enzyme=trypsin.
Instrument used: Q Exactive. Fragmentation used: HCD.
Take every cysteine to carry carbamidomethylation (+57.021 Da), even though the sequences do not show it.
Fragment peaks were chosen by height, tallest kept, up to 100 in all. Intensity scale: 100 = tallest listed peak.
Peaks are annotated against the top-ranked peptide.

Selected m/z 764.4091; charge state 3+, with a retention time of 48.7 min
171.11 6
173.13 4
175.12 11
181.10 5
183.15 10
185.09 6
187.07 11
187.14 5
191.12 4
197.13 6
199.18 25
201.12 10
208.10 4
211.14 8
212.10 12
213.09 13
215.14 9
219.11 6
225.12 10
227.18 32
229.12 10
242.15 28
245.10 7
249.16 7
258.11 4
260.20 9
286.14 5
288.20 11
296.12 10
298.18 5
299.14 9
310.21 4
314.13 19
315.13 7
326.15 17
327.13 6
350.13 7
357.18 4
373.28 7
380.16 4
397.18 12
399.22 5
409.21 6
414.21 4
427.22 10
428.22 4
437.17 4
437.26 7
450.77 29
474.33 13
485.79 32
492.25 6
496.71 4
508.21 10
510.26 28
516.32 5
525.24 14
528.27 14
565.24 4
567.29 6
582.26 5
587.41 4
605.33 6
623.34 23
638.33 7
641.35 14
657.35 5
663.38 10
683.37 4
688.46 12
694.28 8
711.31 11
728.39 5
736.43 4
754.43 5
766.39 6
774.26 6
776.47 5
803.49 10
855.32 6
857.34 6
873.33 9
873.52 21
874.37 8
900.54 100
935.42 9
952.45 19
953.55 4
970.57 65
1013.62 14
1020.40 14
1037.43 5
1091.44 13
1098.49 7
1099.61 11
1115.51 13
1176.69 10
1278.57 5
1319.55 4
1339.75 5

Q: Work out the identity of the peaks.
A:
y3 2+	187.14
b2-NH3	225.12
b2	242.15
y2	260.20
internal PDT-H2O	296.12
internal PDT	314.13
internal QGE	315.13
internal PNN	326.15
internal GEY	350.13
y3	373.28
internal PNNA	397.18
internal LPDT	427.22
y8 2+	450.77
y4	474.33
internal PNNAQ	525.24
internal PDTLT	528.27
b5	567.29
internal PNNAQG	582.26
y5	587.41
b6	638.33
internal PDTLTI	641.35
y6	688.46
b7	766.39
y7	803.49
y8	900.54
b9-NH3	935.42
b9	952.45
y9	1013.62
b10-NH3	1098.49
b10	1115.51
y10	1176.69
b11	1278.57
y11	1339.75

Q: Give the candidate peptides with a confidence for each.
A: IQPNNAQGEYYLPDTLTIIK [confident]

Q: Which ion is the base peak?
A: The signal at m/z 900.54 corresponds to y8, namely the last 8 residues (PDTLTIIK), charge 1+.

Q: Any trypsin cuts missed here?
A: No missed sites.